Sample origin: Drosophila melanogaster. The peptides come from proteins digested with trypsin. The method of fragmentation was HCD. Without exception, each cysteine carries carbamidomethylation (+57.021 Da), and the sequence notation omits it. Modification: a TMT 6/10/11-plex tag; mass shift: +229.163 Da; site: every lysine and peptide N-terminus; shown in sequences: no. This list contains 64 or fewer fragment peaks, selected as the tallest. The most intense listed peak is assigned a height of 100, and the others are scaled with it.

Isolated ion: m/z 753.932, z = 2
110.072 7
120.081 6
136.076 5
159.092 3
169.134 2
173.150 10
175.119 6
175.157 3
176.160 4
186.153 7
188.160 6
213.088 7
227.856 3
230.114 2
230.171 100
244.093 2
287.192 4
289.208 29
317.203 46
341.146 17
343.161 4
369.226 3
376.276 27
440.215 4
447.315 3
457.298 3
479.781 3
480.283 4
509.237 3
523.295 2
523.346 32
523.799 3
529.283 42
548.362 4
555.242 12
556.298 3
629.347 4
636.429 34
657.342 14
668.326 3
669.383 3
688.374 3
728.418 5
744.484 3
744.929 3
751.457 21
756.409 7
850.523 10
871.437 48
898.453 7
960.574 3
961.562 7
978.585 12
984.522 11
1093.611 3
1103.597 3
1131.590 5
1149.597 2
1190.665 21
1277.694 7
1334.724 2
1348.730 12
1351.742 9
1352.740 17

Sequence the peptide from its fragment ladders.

Converting the precursor at m/z 753.932 (2+) to neutral mass gives 1505.849 Da.

Start at 19.018 (water plus a proton) and follow the y series from the C-terminus:
y1 376.276: +357.258 = K(+229.16)
y2 523.346: +147.070 = F
y3 636.429: +113.083 = L/I
y4 751.457: +115.028 = D
y5 850.523: +99.066 = V
y6 978.585: +128.062 = Q
y7 1093.611: +115.026 = D
y8 1190.665: +97.054 = P
What is left from the last y ion to MH+: 316.19 = S with the terminal +229.16

b-ion ladder, read starting at the N-terminus, from a single proton (1.007):
b1 317.203: +316.196 = S with the terminal +229.16
b3 529.283: +212.080 = a gap that may be D + P (this step gives no order)
b4 657.342: +128.059 = Q
b5 756.409: +99.067 = V
b6 871.437: +115.028 = D
b7 984.522: +113.085 = L/I
b8 1131.590: +147.068 = F
What is left from the last b ion to MH+ less water: 357.26 = K(+229.16)

The matching sequence is SPDQVDIFK, which has a calculated mass of 1505.850 Da. The mass differences alone cannot distinguish L from I.

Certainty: 99%
Labelled peaks:
imm(F)	120.081
internal-PD	213.088
whole tag	230.171
internal-DQ	244.093
a1	289.208
b1	317.203
internal-PDQ	341.146
internal-DQV	343.161
y1	376.276
internal-PDQV	440.215
y2	523.346
b3	529.283
internal-PDQVD	555.242
a4	629.347
y3	636.429
b4	657.342
internal-PDQVDI	668.326
a5	728.418
precursor-H2O 2+	744.929
y4	751.457
b5	756.409
y5	850.523
b6	871.437
y6-H2O	960.574
y6-NH3	961.562
y6	978.585
b7	984.522
y7	1093.611
a8	1103.597
b8	1131.590
y8	1190.665